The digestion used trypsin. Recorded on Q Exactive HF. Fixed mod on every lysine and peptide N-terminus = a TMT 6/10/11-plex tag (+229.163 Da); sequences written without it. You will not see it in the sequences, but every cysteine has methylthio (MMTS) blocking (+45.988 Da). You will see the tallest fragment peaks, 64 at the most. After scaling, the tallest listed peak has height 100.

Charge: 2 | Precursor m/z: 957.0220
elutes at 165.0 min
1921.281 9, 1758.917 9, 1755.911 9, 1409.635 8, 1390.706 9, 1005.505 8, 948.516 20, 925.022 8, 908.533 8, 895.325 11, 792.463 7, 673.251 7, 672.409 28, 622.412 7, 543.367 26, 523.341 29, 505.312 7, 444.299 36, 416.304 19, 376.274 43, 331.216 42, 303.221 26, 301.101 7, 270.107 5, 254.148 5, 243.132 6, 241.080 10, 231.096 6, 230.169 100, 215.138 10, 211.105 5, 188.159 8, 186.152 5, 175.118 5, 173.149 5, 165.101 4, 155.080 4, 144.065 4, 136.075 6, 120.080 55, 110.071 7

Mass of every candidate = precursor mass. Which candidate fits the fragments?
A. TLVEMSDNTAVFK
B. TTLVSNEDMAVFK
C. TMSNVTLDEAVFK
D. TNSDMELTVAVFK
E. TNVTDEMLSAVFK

Answer: A

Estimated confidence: 99%
Ion assignments: 376.27 = y1 +K; 523.34 = y2 +F; 622.41 = y3 +V; 908.53 = y6 +NTA; 331.22 = b1 +T; 444.30 = b2 +L; 543.37 = b3 +V; 672.41 = b4 +E; 1005.51 = b7 +MSD; 1390.71 = b11; 303.22 = a1; 416.30 = a2; 948.52 = prec-17^2; 120.08 = immonium F; 230.17 = tag ion